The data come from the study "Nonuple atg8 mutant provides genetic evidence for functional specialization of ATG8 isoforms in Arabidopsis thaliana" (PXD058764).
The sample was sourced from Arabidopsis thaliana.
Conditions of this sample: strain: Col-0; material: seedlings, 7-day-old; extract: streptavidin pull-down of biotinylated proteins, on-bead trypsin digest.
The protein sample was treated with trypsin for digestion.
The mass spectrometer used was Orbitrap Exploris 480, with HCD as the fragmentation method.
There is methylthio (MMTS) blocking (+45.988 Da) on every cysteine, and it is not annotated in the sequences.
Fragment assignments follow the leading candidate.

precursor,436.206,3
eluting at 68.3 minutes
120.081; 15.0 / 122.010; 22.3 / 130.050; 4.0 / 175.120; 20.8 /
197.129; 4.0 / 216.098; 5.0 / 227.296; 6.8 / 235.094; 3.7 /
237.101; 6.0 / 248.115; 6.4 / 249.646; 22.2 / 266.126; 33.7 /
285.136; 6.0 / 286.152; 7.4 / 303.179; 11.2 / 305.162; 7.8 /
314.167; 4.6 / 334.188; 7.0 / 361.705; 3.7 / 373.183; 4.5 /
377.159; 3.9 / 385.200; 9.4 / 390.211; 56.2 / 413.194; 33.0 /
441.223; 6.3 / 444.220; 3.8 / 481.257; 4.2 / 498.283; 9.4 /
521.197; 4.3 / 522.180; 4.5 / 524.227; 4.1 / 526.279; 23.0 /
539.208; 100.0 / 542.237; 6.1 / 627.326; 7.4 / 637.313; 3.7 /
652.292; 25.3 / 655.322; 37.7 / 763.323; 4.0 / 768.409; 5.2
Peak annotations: y1 (175.120), y2 (303.179), y3 (390.211), y4 (539.208), y5 (652.292), b3 (266.126), b4 (413.194), b5 (526.279), b6 (655.322), b7 (768.409), y2-17 (286.152), y3-17 (373.183), y4-18 (521.197), y4-17 (522.180), y6-18 (763.323), b3-18 (248.115), b6-18 (637.313), a4 (385.200), a5 (498.283), a6 (627.326), internal SQ (216.098), internal HF (285.136), imm(F) (120.081)
Best match: GAHFIELCSQR
ID confidence: high
Mods: only the fixed ones; Chemical formula: C55H87N17O16S2; Matched intensity: 78%; Backbone bonds with an ion: 8 of 10; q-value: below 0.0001; Observed mass: 1305.596 Da; Order not fixed by the main ion series: G1-H3